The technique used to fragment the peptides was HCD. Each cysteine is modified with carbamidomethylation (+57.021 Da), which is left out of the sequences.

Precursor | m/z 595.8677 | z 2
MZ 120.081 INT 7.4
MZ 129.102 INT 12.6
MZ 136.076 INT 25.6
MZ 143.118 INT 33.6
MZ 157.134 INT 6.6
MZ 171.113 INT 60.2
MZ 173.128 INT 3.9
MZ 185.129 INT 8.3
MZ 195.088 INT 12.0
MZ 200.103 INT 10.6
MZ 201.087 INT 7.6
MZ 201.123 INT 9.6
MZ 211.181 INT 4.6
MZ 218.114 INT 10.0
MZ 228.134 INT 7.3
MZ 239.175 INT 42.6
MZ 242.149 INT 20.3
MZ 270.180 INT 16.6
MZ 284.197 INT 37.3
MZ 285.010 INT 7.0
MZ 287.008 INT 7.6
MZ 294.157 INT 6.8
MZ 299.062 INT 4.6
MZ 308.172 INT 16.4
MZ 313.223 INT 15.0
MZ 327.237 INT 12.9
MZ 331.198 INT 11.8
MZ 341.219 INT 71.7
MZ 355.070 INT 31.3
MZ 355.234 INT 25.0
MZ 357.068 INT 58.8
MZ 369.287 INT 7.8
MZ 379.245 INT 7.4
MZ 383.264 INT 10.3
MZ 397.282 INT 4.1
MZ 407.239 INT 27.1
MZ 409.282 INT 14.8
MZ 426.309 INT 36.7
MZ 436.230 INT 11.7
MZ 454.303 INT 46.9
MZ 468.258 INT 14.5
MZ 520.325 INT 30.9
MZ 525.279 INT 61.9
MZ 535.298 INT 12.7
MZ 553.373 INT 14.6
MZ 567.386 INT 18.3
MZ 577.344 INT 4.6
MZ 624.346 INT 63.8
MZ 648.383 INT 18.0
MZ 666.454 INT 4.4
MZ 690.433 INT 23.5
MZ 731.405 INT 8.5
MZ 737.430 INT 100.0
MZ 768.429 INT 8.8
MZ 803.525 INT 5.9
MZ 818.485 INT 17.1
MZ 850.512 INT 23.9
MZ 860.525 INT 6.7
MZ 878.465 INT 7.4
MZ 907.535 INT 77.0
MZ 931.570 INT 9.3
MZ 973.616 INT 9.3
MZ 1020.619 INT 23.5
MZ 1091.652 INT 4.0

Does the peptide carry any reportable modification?
None to report.

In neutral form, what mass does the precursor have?
1189.721 Da, the result of (m/z minus 1.00728) times 2.

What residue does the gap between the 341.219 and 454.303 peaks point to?
The gap amounts to 113.084; the matching residue is leucine or isoleucine (L/I) at residue mass 113.084.

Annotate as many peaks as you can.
{"218.114": "y2 +QA", "331.198": "y3 +I", "468.258": "y4 +H", "525.279": "y5 +G", "624.346": "y6 +V", "737.430": "y7 +I", "850.512": "y8 +I", "907.535": "y9 +G", "1020.619": "y10 +I", "1091.652": "y11 +A", "171.113": "b2 +VA", "284.197": "b3 +I", "341.219": "b4 +G", "454.303": "b5 +I", "567.386": "b6 +I", "666.454": "b7 +V", "973.616": "b10 +GHI", "200.103": "y2-H2O", "201.087": "y2-NH3", "143.118": "a2", "313.223": "a4", "426.309": "a5", "157.134": "internal AI-CO", "185.129": "internal AI", "195.088": "internal GH", "242.149": "internal IQ", "270.180": "internal IVG", "294.157": "internal VGH", "308.172": "internal GHI", "355.234": "internal AIGI", "383.264": "internal GIIV", "397.282": "internal IGII", "407.239": "internal IVGH", "436.230": "internal GHIQ"}

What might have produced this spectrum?
- VAIGIIVGHIQA - confident

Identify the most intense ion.
At m/z 737.430 the ion is y7, which denotes the last 7 residues (IVGHIQA), charge 1+.

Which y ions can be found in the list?
y2, y3, y4, y5, y6, y7, y8, y9, y10 and y11.

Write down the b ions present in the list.
b2, b3, b4, b5, b6, b7 and b10.

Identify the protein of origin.
NCK-interacting protein with SH3 domain (NCKIPSD, Q9NZQ3), residues 333 to 344.